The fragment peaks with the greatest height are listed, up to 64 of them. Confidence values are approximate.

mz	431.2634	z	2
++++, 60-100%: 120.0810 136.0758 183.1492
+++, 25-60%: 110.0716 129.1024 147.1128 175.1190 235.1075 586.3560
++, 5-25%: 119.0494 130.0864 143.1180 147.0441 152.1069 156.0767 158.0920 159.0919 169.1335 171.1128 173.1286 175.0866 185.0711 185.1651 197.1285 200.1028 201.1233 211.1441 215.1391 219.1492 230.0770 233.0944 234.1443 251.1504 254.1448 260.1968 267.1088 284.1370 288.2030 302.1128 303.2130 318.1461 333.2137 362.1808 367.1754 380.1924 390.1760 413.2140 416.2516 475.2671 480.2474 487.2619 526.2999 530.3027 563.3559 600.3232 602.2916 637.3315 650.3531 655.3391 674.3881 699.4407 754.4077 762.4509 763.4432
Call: VAQW(kyn)ILK, probability 40%
Explained peaks: y1 147.1128; y2 260.1968; y4 563.3559; y6 762.4509; b2 171.1128; y1-H2O 129.1024; y1-NH3 130.0864; y5-NH3 674.3881; a2 143.1180; immonium W 159.0919

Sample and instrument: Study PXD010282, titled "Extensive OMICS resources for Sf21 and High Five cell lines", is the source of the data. Species listed for the study: Spodoptera frugiperda and Trichoplusia ni. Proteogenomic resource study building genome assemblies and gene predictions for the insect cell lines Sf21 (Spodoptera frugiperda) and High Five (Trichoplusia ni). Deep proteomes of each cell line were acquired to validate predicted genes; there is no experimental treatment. Recorded for this sample: strain: Sf21; material: cells; extract: tryptic peptides, high pH reversed-phase prefractionated; method: MaxQuant Andromeda peak list, HCD FTMS. Cleavage enzyme: trypsin. The peak lists were processed by MaxQuant, which moves fragments of known charge to their 1+ m/z.